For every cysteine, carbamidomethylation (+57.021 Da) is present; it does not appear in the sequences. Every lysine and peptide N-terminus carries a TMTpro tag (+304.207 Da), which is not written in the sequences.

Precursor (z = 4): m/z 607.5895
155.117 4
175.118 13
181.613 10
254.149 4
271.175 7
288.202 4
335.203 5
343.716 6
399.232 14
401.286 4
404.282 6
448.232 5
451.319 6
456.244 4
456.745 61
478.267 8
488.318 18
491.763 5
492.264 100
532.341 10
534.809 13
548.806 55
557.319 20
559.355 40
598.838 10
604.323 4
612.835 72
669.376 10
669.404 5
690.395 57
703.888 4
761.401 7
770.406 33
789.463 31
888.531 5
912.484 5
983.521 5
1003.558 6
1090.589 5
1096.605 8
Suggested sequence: VQHQDALQISDVVMASLLR (prob. 99%)
Modifications: only the fixed ones | Chemical formula: C99[13C]7H180N28[15N]2O32S | Calculated mass: 2426.3276 Da | Share of listed intensity explained: 87% | Backbone bonds with an ion: 18 of 18 | Source protein: Importin subunit beta-1 (KPNB1, Q14974) | Location: 595-613 | Residues the ladder does not order: none
Annotation:
| m/z | ion |
|---|---|
| 175.118 | y1 |
| 271.175 | y2-NH3 |
| 288.202 | y2 |
| 335.203 | b3(2+) |
| 399.232 | b4(2+) |
| 401.286 | y3 |
| 404.282 | b1 |
| 448.232 | b5-NH3(2+) |
| 456.745 | b5(2+) |
| 488.318 | y4 |
| 492.264 | b6(2+) |
| 532.341 | b2 |
| 548.806 | b7(2+) |
| 559.355 | y5 |
| 604.323 | b8-NH3(2+) |
| 612.835 | b8(2+) |
| 669.376 | b9(2+) |
| 669.404 | b3 |
| 690.395 | y6 |
| 703.888 | b10-H2O(2+) |
| 761.401 | b11-H2O(2+) |
| 770.406 | b11(2+) |
| 789.463 | y7 |
| 888.531 | y8 |
| 912.484 | b5 |
| 983.521 | b6 |
| 1003.558 | y9 |
| 1090.589 | y10 |
| 1096.605 | b7 |

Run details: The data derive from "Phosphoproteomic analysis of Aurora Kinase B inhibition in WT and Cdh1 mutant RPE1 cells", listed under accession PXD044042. This sample is of Homo sapiens origin. The sample: strain: RPE1; material: cells; tmt mix: wild type and Cdh1 mutant, barasertib and untreated. Protease: trypsin. Acquisition: HCD on Orbitrap Eclipse.